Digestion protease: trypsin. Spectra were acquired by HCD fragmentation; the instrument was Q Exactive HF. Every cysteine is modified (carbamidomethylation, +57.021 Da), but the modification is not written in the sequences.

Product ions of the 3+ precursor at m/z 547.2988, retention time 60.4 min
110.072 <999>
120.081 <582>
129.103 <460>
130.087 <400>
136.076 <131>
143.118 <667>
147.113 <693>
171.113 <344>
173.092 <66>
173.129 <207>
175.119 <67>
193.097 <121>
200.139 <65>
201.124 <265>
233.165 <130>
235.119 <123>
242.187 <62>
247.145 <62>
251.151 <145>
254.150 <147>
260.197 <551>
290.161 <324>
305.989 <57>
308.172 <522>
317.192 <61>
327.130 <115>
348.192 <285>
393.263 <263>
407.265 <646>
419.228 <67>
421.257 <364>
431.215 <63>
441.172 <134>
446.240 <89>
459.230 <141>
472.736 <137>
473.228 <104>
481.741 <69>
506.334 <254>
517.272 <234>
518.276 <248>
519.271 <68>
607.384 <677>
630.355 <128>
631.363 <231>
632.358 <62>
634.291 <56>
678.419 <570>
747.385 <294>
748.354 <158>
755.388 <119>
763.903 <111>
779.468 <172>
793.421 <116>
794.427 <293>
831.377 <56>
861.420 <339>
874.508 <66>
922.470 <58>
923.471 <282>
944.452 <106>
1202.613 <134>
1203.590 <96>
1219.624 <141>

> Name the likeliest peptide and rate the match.
IGIHPNDNTATVFLK
Reliability: 0.98

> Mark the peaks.
110.072 Imm-H; 120.081 Imm-F; 129.103 y(1)-H2O; 130.087 y(1)-NH3; 143.118 a(2); 147.113 y(1); 171.113 b(2); 173.092 int(TA); 173.129 int(TV-CO); 201.124 int(TV); 235.119 int(HP); 242.187 y(2)-H2O; 247.145 int(VF); 251.151 int(IH); 260.197 y(2); 308.172 b(6)-NH3++; 327.130 int(PND); 348.192 int(TVF); 393.263 a(4); 407.265 y(3); 419.228 int(ATVF); 421.257 b(4); 431.215 b(8)++; 441.172 int(PNDN); 472.736 b(9)-H2O++; 473.228 b(9)-NH3++; 481.741 b(9)++; 506.334 y(4); 607.384 y(5); 632.358 b(6); 678.419 y(6); 747.385 b(7); 755.388 y(14)-NH3++; 763.903 y(14)++; 779.468 y(7); 861.420 b(8); 944.452 b(9)-H2O; 1202.613 y(11)-NH3; 1219.624 y(11)
Probable co-eluting peptide: GIEYLAEAAR (2+, m/z 546.79): 175.119 y(1); 317.192 y(3); 446.240 y(4); 517.272 y(5); 630.355 y(6); 793.421 y(7); 922.470 y(8)